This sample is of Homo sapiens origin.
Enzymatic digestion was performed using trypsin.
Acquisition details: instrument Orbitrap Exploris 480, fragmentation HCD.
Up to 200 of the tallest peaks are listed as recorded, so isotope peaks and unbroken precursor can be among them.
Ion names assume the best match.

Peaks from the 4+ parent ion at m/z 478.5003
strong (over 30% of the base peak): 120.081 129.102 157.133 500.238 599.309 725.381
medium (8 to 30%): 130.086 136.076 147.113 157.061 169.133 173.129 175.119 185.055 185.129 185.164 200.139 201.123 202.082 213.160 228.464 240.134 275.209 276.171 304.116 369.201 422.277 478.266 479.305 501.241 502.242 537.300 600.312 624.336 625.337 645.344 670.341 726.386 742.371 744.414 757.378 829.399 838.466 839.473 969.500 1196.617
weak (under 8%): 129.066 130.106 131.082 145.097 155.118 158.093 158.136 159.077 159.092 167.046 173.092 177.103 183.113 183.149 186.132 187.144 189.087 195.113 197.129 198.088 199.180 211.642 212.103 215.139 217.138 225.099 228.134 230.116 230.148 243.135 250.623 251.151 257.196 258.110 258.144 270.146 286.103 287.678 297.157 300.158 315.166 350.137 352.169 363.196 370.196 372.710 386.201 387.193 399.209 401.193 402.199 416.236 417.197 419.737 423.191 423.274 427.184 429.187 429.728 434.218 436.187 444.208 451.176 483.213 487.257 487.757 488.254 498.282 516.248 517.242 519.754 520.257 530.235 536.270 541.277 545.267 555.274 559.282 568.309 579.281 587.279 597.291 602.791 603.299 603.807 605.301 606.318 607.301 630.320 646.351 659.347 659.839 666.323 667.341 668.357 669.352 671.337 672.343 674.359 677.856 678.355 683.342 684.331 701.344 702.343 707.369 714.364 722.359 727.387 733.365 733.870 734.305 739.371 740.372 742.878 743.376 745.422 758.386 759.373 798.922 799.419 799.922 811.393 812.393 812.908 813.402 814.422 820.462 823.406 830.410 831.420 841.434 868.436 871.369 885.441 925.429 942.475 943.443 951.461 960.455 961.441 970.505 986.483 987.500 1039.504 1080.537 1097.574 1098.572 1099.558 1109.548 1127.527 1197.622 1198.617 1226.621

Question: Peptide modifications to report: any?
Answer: No, there is none to report.

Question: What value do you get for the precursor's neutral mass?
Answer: 1909.972 Da, i.e. (m/z − 1.00728) × 4.

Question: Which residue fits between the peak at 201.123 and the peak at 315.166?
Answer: The gap is 114.043, which matches asparagine (N), residue mass 114.043.

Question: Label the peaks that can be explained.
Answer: y1 +K = 147.113; y2 +K = 275.209; y3 +F = 422.277; y3^2+ = 211.642; y4 +D = 537.300; y5 +S = 624.336; y6 +T = 725.381; y6^2+ = 363.196; y7 +L = 838.466; y7^2+ = 419.737; y8 +M = 969.500; y9 +Q = 1097.574; y10 +E = 1226.621; y11^2+ +K = 677.856; y12^2+ +E = 742.371; y13^2+ +L = 798.922; b2 +IS = 201.123; b3 +N = 315.166; b7 = 814.422; b8 +Q = 942.475; y1-H2O = 129.102; y1-NH3 = 130.086; y2-H2O = 257.196; y5-H2O = 606.318; y5-NH3 = 607.301; y6-H2O = 707.369; y7-H2O = 820.462; y9-NH3 = 1080.537; y10-NH3^2+ = 605.301; y11-NH3^2+ = 669.352; y12-H2O^2+ = 733.365; b2-H2O = 183.113; b3-H2O = 297.157; b6-NH3 = 668.357; b7-NH3^2+ = 399.209; a2 = 173.129; TSD-H2O internal = 286.103; TSD internal = 304.116; SDF internal = 350.137; KEQ internal = 386.201; LTSD internal = 417.197; SNLE internal = 444.208; KEQM internal = 517.242; immonium F = 120.081; y1-H2O M+1 = 130.106; y5 M+1 = 625.337; y11^2+ M+1 = 678.355; y6 M+1 = 726.386; y6 M+2 = 727.387; y12-H2O^2+ M+1 = 733.870; y12^2+ M+1 = 742.878; y12^2+ M+2 = 743.376; y13^2+ M+1 = 799.419; y13^2+ M+2 = 799.922; y7 M+1 = 839.473; y8 M+1 = 970.505; y9 M+1 = 1098.572

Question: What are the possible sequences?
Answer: ISNLEKEQMLTSDFKK - 90%